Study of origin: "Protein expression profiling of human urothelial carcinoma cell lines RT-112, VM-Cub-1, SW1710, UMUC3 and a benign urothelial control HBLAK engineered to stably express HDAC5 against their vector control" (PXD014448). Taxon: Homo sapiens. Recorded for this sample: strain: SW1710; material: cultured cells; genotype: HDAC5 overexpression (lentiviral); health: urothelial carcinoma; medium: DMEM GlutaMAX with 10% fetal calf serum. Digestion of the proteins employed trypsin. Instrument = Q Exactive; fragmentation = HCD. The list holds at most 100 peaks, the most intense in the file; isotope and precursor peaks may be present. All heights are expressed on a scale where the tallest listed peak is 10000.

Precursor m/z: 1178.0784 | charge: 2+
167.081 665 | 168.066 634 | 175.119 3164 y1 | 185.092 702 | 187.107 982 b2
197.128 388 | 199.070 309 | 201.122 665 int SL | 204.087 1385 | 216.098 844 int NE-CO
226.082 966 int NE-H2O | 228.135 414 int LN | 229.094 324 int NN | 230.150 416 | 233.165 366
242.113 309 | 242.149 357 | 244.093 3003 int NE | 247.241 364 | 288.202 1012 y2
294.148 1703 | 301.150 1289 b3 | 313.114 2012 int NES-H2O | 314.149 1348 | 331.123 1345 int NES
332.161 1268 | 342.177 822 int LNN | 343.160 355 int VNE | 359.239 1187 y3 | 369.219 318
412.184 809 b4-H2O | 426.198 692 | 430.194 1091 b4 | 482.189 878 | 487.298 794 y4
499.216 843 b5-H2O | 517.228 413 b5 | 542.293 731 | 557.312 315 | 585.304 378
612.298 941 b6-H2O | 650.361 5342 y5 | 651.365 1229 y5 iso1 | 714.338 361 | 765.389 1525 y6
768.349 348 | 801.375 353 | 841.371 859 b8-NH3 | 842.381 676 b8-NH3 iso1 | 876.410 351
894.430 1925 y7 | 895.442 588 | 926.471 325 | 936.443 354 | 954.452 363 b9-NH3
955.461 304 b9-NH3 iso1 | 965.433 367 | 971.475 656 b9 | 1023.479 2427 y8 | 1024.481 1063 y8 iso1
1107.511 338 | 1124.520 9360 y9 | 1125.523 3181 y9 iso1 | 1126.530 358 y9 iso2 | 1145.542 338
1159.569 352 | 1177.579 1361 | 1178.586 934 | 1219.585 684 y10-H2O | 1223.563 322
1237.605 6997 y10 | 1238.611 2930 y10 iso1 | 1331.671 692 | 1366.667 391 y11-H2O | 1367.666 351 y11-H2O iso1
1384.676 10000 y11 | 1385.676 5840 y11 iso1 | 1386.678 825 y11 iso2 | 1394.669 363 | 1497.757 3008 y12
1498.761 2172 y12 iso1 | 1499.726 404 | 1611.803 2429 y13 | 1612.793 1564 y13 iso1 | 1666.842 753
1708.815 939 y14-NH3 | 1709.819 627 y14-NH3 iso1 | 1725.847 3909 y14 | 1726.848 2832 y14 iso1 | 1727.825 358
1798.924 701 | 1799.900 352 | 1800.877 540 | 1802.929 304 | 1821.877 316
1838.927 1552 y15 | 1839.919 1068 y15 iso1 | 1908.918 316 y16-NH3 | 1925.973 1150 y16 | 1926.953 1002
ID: SVNESLNNLFITEEDYQALR
Match probability: 99%
Also possible: none
Chemical formula: C102H159N27O37
Monoisotopic mass: 2354.1390 Da
Mass error: +1.4 ppm
Matched intensity: 80%
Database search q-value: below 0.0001
Taxon: Homo sapiens
Order taken from the database: S1-V2